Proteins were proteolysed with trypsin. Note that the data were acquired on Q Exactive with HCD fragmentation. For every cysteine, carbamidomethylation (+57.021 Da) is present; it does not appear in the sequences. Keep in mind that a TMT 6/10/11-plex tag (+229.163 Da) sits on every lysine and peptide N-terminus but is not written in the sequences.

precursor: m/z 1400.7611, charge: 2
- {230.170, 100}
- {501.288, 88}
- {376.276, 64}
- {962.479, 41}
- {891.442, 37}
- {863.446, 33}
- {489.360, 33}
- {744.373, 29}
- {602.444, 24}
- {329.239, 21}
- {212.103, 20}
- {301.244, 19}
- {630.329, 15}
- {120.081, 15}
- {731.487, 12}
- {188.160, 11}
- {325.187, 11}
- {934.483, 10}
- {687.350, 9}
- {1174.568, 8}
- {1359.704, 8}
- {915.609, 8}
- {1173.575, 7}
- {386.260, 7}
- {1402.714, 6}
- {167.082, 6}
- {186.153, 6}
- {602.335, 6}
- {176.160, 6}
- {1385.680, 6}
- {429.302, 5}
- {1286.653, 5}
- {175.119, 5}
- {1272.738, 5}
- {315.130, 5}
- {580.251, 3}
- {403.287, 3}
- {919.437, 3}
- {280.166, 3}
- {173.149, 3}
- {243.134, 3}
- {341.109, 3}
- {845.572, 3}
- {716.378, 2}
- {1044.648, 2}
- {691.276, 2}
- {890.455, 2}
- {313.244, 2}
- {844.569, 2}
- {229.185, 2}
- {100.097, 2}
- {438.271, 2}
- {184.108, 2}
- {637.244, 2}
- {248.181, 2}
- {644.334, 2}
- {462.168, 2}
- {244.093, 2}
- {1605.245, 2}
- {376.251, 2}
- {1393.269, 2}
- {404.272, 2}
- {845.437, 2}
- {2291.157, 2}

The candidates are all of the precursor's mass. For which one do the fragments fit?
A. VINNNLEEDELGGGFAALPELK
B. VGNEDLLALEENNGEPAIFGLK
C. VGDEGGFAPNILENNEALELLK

Choice C (VGDEGGFAPNILENNEALELLK).

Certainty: 99%
Assignments:
mz,ion
120.08,imm F
184.11,int PN-CO
212.10,int PN
230.17,cleaved tag
243.13,int LE
244.09,int EN
301.24,a_1
315.13,int NEA
325.19,int PNI
329.24,b_1
376.28,y_1
386.26,b_2
438.27,int PNIL
489.36,y_2
501.29,b_3
602.34,a_4
602.44,y_3
630.33,b_4
687.35,b_5
716.38,a_6
731.49,y_4
744.37,b_6
844.57,y_5
863.45,a_7
891.44,b_7
915.61,y_6
934.48,a_8
962.48,b_8
1044.65,y_7
1173.58,b_10
1272.74,y_9
1286.65,b_11